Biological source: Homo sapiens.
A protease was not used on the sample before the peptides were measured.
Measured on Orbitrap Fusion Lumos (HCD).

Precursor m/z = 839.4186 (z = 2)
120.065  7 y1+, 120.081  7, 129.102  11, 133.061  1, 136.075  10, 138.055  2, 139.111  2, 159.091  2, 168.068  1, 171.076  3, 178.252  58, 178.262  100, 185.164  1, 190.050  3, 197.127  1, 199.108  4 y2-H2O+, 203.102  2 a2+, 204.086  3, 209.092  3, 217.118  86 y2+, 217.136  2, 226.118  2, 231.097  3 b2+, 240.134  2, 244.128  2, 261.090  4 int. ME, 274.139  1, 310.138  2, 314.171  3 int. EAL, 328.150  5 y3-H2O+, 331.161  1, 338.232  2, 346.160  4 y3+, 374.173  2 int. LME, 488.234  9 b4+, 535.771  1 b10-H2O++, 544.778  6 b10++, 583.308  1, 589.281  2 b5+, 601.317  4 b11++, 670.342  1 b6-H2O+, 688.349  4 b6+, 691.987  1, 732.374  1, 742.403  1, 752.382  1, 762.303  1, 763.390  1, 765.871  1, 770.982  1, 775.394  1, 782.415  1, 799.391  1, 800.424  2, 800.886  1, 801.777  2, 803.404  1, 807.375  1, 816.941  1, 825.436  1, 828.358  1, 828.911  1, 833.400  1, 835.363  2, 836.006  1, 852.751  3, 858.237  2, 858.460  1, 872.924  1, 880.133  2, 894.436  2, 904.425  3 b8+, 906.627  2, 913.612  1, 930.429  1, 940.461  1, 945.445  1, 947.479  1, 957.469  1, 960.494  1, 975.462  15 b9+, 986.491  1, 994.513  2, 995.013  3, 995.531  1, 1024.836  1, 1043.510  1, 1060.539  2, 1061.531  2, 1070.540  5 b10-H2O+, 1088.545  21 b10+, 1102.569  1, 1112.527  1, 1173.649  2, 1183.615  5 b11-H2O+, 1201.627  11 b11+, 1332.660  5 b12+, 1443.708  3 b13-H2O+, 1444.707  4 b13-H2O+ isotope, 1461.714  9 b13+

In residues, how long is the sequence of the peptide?
15 residues long.

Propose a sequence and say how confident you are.
TEEKTVSEALLMEPT, very high, 99%

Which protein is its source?
SPARC-like protein 1 (SPARCL1, Q14515), residues 311 to 325.

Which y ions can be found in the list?
y1, y2 and y3.

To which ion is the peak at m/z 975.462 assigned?
The peak at m/z 975.462 is b9+: the first 9 residues (TEEKTVSEA), charge 1+.